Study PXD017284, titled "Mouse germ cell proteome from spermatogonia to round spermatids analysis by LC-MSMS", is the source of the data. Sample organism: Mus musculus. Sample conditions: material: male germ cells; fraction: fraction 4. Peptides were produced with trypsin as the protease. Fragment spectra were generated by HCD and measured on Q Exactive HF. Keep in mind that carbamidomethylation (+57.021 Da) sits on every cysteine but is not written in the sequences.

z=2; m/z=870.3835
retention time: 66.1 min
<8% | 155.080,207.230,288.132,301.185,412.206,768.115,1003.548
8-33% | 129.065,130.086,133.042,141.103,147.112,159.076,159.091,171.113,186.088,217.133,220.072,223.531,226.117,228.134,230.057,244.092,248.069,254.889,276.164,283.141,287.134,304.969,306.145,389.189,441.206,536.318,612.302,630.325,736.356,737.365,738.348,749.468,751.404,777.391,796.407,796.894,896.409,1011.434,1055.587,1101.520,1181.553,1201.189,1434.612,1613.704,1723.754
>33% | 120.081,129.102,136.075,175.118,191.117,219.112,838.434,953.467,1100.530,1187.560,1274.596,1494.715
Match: AFSCSSFN(+0.98)SNTFLTR
Conf.: 99%
Elemental formula: C75H110N20O26S
Calculated mass: 1738.7621 Da
Precursor mass error: -5.5 ppm
Explained intensity: 53%
Backbone bonds with an ion: 11 of 14
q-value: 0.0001
Neutral mass: 1738.752 Da
Stretches of unproven order: A1-F2, N10-T11, F12-L13
Explained peaks:
- imm(F), 120.081
- y8, 953.467
- y7, 838.434
- y11, 1274.596
- a2, 191.117
- y1, 175.118
- y10, 1187.560
- y9, 1100.530
- b2, 219.112
- internal-SC, 248.069
- b3, 306.145
- imm(C(cam)), 133.042
- internal-SC-CO, 220.072
- y2, 276.164
- y6, 751.404
- internal-SC-H2O, 230.057
- y4, 536.318
- y12, 1434.612
- b3-H2O, 288.132